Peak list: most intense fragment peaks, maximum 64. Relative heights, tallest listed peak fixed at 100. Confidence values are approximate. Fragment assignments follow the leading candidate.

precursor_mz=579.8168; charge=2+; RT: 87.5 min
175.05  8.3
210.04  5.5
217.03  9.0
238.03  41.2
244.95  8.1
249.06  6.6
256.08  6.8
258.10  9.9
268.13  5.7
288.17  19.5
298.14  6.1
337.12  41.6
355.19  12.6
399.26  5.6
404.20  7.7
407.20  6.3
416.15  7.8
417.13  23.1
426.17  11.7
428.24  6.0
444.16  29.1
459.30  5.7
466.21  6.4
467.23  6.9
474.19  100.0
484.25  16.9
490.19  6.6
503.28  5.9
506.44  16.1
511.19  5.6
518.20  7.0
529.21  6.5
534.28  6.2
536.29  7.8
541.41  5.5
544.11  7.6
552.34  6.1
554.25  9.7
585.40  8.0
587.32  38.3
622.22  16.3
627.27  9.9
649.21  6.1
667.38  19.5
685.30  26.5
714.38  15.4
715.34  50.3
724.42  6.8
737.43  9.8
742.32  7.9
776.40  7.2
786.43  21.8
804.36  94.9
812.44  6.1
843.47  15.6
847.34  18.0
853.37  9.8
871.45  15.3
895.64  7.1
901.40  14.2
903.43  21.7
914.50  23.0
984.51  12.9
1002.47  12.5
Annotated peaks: 175.05 (y1 +R), 288.17 (y2 +L), 417.13 (y3 +E), 474.19 (y4 +G), 587.32 (y5 +L), 715.34 (y6 +Q), 786.43 (y7 +A), 901.40 (y8 +D), 1002.47 (y9 +T), 258.10 (b3 +GVT), 444.16 (b5 +DA), 685.30 (b7 +QL), 742.32 (b8 +G), 871.45 (b9 +E), 984.51 (b10 +L), 399.26 (y3-H2O), 355.19 (b4-H2O), 426.17 (b5-H2O), 554.25 (b6-H2O), 667.38 (b7-H2O), 724.42 (b8-H2O), 853.37 (b9-H2O), 416.15 (a5), 714.38 (a8)
Best hit: GVTDAQLGELR [high]
Modified residues: none | Chemical formula: C48H83N15O18 | Cleavages seen: 9 of 10 | From protein: Adenylosuccinate lyase (ASL, A7LBL3) | Measured neutral mass: 1157.619 Da | Order not fixed by the main ion series: G1-V2

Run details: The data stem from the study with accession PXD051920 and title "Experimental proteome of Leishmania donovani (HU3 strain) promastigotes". The specimen is from Leishmania donovani. Sample conditions: strain: HU3; material: promastigote cells; time: mid-logarithmic growth phase; medium: RPMI with 10% fetal bovine serum and hemin. For digestion, trypsin was used. Instrument | LTQ Orbitrap Velos. Fragments were measured at unit resolution, so match them within 0.5 m/z.